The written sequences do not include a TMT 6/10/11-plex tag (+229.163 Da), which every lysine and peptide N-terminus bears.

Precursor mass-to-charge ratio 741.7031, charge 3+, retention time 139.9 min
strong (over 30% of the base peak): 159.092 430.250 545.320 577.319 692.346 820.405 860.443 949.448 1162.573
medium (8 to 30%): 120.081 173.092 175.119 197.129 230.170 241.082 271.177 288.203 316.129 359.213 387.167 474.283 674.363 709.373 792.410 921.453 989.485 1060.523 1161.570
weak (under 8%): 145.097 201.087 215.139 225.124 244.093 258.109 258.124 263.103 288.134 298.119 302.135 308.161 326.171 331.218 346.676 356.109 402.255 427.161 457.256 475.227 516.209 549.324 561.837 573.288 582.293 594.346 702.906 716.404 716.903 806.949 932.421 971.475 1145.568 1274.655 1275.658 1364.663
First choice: EAFDQELTAEWEAWLR (99%)
Formula: C99[13C]4H148N23[15N]O31 | Calculated mass: 2222.0847 Da | Precursor error: +1.3 ppm | Share of listed intensity explained: 90% | Cleavages seen: 15 of 15 | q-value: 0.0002 | Observed mass: 2222.087 Da | Order not shown by the fragments: none
What each peak is:
120.08 → Imm-F
145.10 → internal TA-CO
159.09 → Imm-W
173.09 → internal TA
175.12 → y1
197.13 → internal LT-H2O
201.09 → internal AE
215.14 → internal LT
230.17 → intact tag
244.09 → internal DQ
258.11 → internal QE
258.12 → internal AW
263.10 → internal FD
271.18 → y2-NH3
288.13 → internal EW-CO
288.20 → y2
298.12 → internal EW-H2O
302.14 → internal TAE
316.13 → internal EW
331.22 → a1
359.21 → b1
387.17 → internal AEW
402.26 → a2
430.25 → b2
457.26 → y3-NH3
474.28 → y3
516.21 → internal AEWE
545.32 → y4
549.32 → a3
577.32 → b3
674.36 → y5
692.35 → b4
792.41 → a5
820.41 → b5
860.44 → y6
921.45 → a6
932.42 → b6-NH3
949.45 → b6
971.48 → y7-H2O
989.49 → y7
1060.52 → y8
1145.57 → b8-H2O
1161.57 → y9
1162.57 → y9 iso1
1274.66 → y10
1275.66 → y10 iso1

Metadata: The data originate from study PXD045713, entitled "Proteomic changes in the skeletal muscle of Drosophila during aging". This one is from Drosophila melanogaster. Proteins were cut into peptides with trypsin. The spectra come from Orbitrap Fusion, and fragmentation was by HCD.